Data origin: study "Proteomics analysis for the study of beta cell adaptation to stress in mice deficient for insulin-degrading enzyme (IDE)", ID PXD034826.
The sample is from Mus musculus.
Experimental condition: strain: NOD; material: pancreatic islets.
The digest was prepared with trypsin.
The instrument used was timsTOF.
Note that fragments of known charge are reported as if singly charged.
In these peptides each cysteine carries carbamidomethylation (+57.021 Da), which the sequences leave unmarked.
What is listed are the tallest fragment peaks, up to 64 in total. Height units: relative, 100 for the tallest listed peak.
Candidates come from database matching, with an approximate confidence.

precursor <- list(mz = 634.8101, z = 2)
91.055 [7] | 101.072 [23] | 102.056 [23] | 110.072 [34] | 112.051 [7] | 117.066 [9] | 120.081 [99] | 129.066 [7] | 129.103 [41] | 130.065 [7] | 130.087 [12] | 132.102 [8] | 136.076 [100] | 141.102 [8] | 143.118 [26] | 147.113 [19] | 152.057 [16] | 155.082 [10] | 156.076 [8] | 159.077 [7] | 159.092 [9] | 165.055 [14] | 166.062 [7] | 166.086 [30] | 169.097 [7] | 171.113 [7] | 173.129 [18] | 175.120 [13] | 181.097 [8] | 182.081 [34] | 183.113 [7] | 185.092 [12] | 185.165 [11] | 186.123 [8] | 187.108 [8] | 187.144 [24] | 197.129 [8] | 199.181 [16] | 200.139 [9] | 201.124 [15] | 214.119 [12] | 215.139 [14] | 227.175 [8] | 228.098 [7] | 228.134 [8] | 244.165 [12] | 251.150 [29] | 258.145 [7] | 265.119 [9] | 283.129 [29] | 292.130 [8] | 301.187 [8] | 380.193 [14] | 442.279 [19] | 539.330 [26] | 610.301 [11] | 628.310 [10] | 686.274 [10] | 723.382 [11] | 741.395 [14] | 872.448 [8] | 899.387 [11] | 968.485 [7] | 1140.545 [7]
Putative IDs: {"LHEFTISGTTY": "99%"}
Elemental formula: C58H85N13O19 | Theoretical neutral mass: 1267.6085 Da | Precursor mass error: -2.2 ppm | Matched intensity: 42% | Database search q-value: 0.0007 | Protein match: Sarcoplasmic/endoplasmic reticulum calcium ATPase 3 (Atp2a3, Q64518) | Location: 379-389 | Species: Mus musculus | Measured neutral mass: 1267.606 Da | Specificity: one end was not made by the enzyme | Residues whose order the peaks leave open: L1-H2, F4-T5, S7-T9
Peak identities:
91.055 [7] (unknown) | 101.072 [23] (unknown) | 102.056 [23] (Imm-E) | 110.072 [34] (Imm-H) | 112.051 [7] (unknown) | 117.066 [9] (unknown) | 120.081 [99] (Imm-F) | 129.066 [7] (unknown) | 129.103 [41] (unknown) | 130.065 [7] (unknown) | 130.087 [12] (unknown) | 132.102 [8] (unknown) | 136.076 [100] (Imm-Y) | 141.102 [8] (unknown) | 143.118 [26] (unknown) | 147.113 [19] (unknown) | 152.057 [16] (unknown) | 155.082 [10] (unknown) | 156.076 [8] (unknown) | 159.077 [7] (unknown) | 159.092 [9] (unknown) | 165.055 [14] (unknown) | 166.062 [7] (unknown) | 166.086 [30] (unknown) | 169.097 [7] (unknown) | 171.113 [7] (unknown) | 173.129 [18] (unknown) | 175.120 [13] (unknown) | 181.097 [8] (unknown) | 182.081 [34] (y1) | 183.113 [7] (unknown) | 185.092 [12] (unknown) | 185.165 [11] (unknown) | 186.123 [8] (unknown) | 187.108 [8] (unknown) | 187.144 [24] (unknown) | 197.129 [8] (unknown) | 199.181 [16] (unknown) | 200.139 [9] (unknown) | 201.124 [15] (unknown) | 214.119 [12] (unknown) | 215.139 [14] (unknown) | 227.175 [8] (unknown) | 228.098 [7] (unknown) | 228.134 [8] (unknown) | 244.165 [12] (unknown) | 251.150 [29] (b2) | 258.145 [7] (ISG internal) | 265.119 [9] (y2-H2O) | 283.129 [29] (y2) | 292.130 [8] (unknown) | 301.187 [8] (unknown) | 380.193 [14] (b3) | 442.279 [19] (unknown) | 539.330 [26] (unknown) | 610.301 [11] (b5-H2O) | 628.310 [10] (b5) | 686.274 [10] (unknown) | 723.382 [11] (b6-H2O) | 741.395 [14] (b6) | 872.448 [8] (unknown) | 899.387 [11] (unknown) | 968.485 [7] (b9-H2O) | 1140.545 [7] (unknown)